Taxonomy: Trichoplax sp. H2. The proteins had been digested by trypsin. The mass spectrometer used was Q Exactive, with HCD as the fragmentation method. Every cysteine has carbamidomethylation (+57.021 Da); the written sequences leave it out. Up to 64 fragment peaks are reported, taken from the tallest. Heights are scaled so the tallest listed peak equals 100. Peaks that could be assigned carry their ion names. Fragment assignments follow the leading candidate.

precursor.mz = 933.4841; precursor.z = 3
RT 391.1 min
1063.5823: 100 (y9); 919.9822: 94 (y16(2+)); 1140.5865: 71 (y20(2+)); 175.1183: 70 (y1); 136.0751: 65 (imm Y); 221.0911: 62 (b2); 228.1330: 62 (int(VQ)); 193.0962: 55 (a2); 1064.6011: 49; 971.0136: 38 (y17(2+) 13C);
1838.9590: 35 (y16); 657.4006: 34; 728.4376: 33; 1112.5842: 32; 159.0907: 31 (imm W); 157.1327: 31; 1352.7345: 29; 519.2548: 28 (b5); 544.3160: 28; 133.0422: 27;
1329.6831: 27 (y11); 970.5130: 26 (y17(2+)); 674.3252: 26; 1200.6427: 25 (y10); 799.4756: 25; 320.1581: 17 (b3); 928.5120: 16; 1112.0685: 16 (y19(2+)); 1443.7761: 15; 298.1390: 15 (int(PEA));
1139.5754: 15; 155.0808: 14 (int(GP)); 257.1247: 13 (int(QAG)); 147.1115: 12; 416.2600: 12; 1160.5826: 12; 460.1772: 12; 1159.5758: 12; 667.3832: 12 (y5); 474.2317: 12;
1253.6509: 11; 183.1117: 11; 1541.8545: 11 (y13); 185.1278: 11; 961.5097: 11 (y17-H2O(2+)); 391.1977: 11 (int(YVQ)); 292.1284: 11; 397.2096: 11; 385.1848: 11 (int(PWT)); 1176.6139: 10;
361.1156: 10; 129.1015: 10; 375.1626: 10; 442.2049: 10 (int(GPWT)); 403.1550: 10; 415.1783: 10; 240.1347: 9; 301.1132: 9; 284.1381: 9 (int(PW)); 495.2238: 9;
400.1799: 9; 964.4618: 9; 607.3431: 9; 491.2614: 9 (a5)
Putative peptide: GYVQAGPWTPEAVIEHPEAVLELHR
Estimated confidence: 99%
Modifications: none; Elemental formula: C128H192N34O37; Monoisotopic mass: 2797.4188 Da; Precursor error: +4.2 ppm; Share of listed intensity explained: 61%; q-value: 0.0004; From protein: Hcy-binding domain-containing protein (TRIADDRAFT_63717, B3RR63); Neutral mass: 2797.430 Da; Order not shown by the fragments: G1-Y2, Q4-A5, P7-W8, P10-A12, V13-I14, P17-V20, L21-H24